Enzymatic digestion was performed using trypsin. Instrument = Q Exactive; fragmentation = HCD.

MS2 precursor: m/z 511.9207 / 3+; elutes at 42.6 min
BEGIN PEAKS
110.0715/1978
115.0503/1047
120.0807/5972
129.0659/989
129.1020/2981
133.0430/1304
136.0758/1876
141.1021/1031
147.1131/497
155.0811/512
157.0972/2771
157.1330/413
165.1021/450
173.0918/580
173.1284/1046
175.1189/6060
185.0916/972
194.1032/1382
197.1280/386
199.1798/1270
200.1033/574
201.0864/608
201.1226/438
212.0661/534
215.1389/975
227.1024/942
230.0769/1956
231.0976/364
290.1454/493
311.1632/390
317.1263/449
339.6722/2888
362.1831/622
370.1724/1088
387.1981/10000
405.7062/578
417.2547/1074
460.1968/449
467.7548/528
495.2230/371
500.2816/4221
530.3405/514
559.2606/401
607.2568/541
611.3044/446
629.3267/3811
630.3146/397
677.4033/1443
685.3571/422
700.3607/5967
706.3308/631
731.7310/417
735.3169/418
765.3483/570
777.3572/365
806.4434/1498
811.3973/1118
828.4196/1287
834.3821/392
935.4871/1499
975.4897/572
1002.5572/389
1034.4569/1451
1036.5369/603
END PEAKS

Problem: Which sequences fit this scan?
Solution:
1. VGC[Carbamidomethyl]K[GG]FQAEIPDR - 0.99

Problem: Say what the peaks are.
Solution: imm. F 120.0807 | a2 129.1020 | imm. C(cam) 133.0430 | b2 157.0972 | int(AE-CO) 173.0918 | y1 175.1189 | y3 2+ 194.1032 | int(QA) 200.1033 | int(AE) 201.0864 | y2 290.1454 | b3 317.1263 | y3-NH3 370.1724 | y3 387.1981 | y7-H2O 2+ 405.7062 | int(GC[Carbamidomethyl]K[GG]) 460.1968 | y4 500.2816 | b4 559.2606 | y5-H2O 611.3044 | y5 629.3267 | y6 700.3607 | b5 706.3308 | y7-NH3 811.3973 | y7 828.4196 | b6 834.3821 | y8 975.4897 | b8 1034.4569

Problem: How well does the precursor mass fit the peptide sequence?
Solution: theoretical_mz=511.9208; error=-0.2 ppm.

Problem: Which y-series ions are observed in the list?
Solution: y1, y2, y3, y4, y5, y6, y7 and y8.

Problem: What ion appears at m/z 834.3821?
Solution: Ion: b6. m/z: 834.3821. Corresponds to the first 6 residues (VGCKFQ), charge 1+.

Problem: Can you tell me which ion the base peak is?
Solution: m/z 387.1981 is assigned as y3, that is, the last 3 residues (PDR), charge 1+.